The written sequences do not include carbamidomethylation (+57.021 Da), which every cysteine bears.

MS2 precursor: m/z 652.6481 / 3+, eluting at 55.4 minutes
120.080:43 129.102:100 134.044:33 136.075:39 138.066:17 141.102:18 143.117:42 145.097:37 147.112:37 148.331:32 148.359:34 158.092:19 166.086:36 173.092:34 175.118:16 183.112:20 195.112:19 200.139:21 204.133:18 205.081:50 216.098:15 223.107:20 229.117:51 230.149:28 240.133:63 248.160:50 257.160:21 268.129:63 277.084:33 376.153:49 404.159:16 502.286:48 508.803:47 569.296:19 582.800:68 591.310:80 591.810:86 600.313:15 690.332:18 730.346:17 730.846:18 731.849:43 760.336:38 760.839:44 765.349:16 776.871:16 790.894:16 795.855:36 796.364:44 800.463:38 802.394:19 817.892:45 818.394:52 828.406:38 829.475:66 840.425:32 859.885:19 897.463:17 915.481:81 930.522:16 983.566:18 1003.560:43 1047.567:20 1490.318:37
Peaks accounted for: y1 +K = 147.112; y2 +T = 248.160; y7 = 829.475; y8 +T = 930.522; y14++ = 790.894; y15++ +V = 840.425; b2 +M(ox)E = 277.084; b3 +V = 376.153; y1-H2O = 129.102; y2-H2O = 230.149; y3-H2O++ = 173.092; imm(Y) = 136.075
Best match: M(ox)EVATDEAYTPIKQDTK (very likely)
Modifications: oxidation on M1
Backbone bonds with an ion: 6 of 16

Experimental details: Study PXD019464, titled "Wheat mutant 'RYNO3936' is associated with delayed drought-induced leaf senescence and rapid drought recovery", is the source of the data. Source organism: Triticum aestivum. The sample: material: leaf. The digesting enzyme was trypsin. For these measurements the instrument was Orbitrap Fusion.